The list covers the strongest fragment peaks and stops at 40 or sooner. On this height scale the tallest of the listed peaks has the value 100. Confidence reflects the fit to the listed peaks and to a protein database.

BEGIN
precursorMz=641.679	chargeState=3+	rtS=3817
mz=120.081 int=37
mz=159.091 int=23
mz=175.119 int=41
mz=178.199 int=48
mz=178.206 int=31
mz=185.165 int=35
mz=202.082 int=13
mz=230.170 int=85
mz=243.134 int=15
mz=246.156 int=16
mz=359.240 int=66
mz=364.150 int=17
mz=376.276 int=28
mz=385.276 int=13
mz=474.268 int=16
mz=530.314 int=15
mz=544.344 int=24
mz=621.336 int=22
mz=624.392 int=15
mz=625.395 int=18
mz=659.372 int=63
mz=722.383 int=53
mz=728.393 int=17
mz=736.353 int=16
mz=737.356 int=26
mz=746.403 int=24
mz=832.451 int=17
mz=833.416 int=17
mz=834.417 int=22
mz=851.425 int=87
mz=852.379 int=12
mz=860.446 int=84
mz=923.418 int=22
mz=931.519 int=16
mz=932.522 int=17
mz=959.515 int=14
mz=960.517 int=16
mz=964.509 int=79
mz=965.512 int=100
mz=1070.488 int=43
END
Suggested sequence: K(+229.16)WDSNVIETFDIAR
Chance of being right: 0.99
PTMs: a TMT 6/10/11-plex tag on K1
Calculated mass: 1922.0101 Da
Intensity explained: 66%
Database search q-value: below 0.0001
From protein: START domain-containing protein 10 (Stard10, Q9JMD3)
Position in protein: 94-107
Taxon: Mus musculus
Precursor neutral mass: 1922.015 Da
Peak annotations: [(120.081, "immonium F"), (159.091, "immonium W"), (175.119, "y1+"), (202.082, "int. SN"), (230.170, "cleaved tag"), (243.134, "int. IE"), (246.156, "y2+"), (359.240, "y3+"), (364.150, "int. TFD"), (474.268, "y4+"), (544.344, "b2+"), (621.336, "y5+"), (659.372, "b3+"), (722.383, "y6+"), (728.393, "b4-H2O+"), (746.403, "b4+"), (832.451, "a5+"), (833.416, "y7-H2O+"), (851.425, "y7+"), (860.446, "b5+"), (931.519, "a6+"), (932.522, "a6+ 13C"), (959.515, "b6+"), (960.517, "b6+ 13C"), (964.509, "y8+")]

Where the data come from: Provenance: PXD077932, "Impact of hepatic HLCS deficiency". The sample under study is from Mus musculus. Proteolysis: trypsin. MS2 spectra: HCD, acquired on Orbitrap Fusion Lumos.